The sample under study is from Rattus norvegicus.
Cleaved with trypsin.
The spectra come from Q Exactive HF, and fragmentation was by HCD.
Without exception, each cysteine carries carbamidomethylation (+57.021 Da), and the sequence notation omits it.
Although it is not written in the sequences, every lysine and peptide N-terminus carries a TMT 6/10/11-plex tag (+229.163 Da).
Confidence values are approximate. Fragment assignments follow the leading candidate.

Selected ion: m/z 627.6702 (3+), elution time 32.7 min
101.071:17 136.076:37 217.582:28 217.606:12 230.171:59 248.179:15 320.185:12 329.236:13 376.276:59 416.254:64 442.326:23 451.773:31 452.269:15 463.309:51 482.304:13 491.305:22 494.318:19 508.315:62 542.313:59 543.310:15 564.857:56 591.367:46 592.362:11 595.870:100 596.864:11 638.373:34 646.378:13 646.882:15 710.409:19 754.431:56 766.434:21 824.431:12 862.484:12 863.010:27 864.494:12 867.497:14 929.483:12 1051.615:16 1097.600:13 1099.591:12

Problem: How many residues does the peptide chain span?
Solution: 12 residues.

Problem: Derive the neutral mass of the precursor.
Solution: Mass (neutral) 1879.989 Da, computed as (m/z − 1.00728) × 3.

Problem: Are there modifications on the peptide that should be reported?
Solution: No.

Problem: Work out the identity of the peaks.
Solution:
376.276	y(1) +K
491.305	y(2) +D
638.373	y(3) +F
766.434	y(4) +Q
929.483	y(5) +Y
542.313	b(3) +TPN
710.409	b(5) +PA
101.071	imm Q
136.076	imm Y
230.171	whole tag

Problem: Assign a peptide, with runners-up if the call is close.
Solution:
1) TPNPANQYQFDK - 0.99